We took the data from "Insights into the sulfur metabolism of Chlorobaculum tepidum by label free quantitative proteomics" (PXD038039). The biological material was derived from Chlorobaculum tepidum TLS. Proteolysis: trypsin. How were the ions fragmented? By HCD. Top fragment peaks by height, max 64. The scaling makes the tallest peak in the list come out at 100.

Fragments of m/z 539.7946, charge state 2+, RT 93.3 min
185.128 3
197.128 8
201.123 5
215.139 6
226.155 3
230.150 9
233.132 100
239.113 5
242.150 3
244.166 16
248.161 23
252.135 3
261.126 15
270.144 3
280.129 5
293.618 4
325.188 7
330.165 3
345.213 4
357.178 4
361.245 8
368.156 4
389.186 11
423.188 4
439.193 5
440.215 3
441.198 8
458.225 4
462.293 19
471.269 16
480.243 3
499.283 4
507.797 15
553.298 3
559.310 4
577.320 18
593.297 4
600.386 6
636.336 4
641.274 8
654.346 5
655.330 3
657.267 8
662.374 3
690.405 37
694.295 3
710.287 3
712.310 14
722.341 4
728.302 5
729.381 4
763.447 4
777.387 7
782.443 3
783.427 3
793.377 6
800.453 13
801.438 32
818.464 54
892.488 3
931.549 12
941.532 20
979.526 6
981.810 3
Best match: M[Oxidation]IQLDTLTK - 99%
Mods: oxidation on M1
Elemental formula: C46H83N11O16S
Calculated monoisotopic mass: 1077.5740 Da
Source protein: PTS system, IIA component (CT0629, Q8KEQ6)
Residues: 166-174
Taxon: Chlorobaculum tepidum
Precursor neutral mass: 1077.575 Da
Assigned peaks:
* 233.13 = a2
* 818.46 = y7
* 690.41 = y6
* 801.44 = y7-NH3
* 248.16 = y2
* 462.29 = y4
* 577.32 = y5
* 261.13 = b2
* 507.80 = prec-CH4SO^2
* 800.45 = y7-H2O
* 931.55 = y8
* 389.19 = b3
* 230.15 = y2-H2O
* 197.13 = b2-CH4SO
* 361.25 = y3
* 325.19 = b3-CH4SO
* 215.14 = internal TL
* 654.35 = b6-CH4SO
* 458.23 = internal QLDT
* 357.18 = internal QLD
* 559.31 = y5-H2O
* 242.15 = internal IQ
* 330.17 = internal LDT
* 553.30 = b5-CH4SO
Further peaks fit a co-eluting peptide: THEAMAALAETM[Oxidation]TPK, 3+, precursor 539.93. Ions: b2 239.11, y2 244.17, y3 345.21, b3 368.16, b4 439.19, y5 593.30, b6 641.27, b7 712.31, y6 722.34, y7 793.38